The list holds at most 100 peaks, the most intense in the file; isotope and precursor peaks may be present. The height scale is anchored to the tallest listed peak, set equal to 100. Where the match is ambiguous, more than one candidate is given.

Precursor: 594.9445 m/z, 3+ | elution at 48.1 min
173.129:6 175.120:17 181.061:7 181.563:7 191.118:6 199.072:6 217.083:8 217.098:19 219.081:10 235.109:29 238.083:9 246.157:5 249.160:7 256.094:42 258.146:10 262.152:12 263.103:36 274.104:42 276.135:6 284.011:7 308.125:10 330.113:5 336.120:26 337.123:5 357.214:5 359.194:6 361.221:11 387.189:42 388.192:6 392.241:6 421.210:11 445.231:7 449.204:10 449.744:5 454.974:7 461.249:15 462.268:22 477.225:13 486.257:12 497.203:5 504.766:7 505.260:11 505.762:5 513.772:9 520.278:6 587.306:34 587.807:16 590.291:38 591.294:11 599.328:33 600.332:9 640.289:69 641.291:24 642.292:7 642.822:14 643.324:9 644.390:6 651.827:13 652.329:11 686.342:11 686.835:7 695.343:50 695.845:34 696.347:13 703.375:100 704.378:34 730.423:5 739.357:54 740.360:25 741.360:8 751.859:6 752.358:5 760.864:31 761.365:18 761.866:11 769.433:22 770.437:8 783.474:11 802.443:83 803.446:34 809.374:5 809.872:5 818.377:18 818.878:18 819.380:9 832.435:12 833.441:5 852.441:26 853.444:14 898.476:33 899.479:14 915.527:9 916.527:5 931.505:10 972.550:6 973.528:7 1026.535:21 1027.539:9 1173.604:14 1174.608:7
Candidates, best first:
* FDMSEFQEK[Acetyl]HTVSR, secure
Monoisotopic mass: 1781.8043 Da
Error: +4.1 ppm
Bonds covered: 13 of 13
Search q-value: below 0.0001
Protein's organism: Saccharomyces cerevisiae
Measured neutral mass: 1781.812 Da
Order not fixed by the main ion series: none
Peak annotations: [(175.120, "y1"), (235.109, "a2"), (262.152, "y2"), (263.103, "b2"), (361.221, "y3"), (449.744, "y7++"), (462.268, "y4"), (504.766, "y8-H2O++"), (505.260, "y8-NH3++"), (505.762, "y8-NH3++ iso1"), (513.772, "y8++"), (587.306, "y9++"), (587.807, "y9++ iso1"), (599.328, "y5"), (600.332, "y5 iso1"), (642.822, "y10-H2O++"), (643.324, "y10-H2O++ iso1"), (651.827, "y10++"), (652.329, "y10++ iso1"), (686.342, "y11-H2O++"), (686.835, "y11-NH3++"), (695.343, "y11++"), (695.845, "y11++ iso1"), (696.347, "y11++ iso2"), (751.859, "y12-H2O++"), (752.358, "y12-H2O++ iso1"), (760.864, "y12++"), (761.365, "y12++ iso1"), (761.866, "y12++ iso2"), (769.433, "y6"), (770.437, "y6 iso1"), (809.374, "y13-H2O++"), (809.872, "y13-H2O++ iso1"), (818.377, "y13++"), (818.878, "y13++ iso1"), (819.380, "y13++ iso2"), (898.476, "y7"), (899.479, "y7 iso1"), (1026.535, "y8"), (1027.539, "y8 iso1"), (1173.604, "y9"), (1174.608, "y9 iso1")]

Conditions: Source organism: Saccharomyces cerevisiae. Experimental condition: material: cells; medium: medium lacking leucine and uracil. The digestion used trypsin. Fragmentation was carried out by HCD, with Orbitrap Eclipse as the instrument.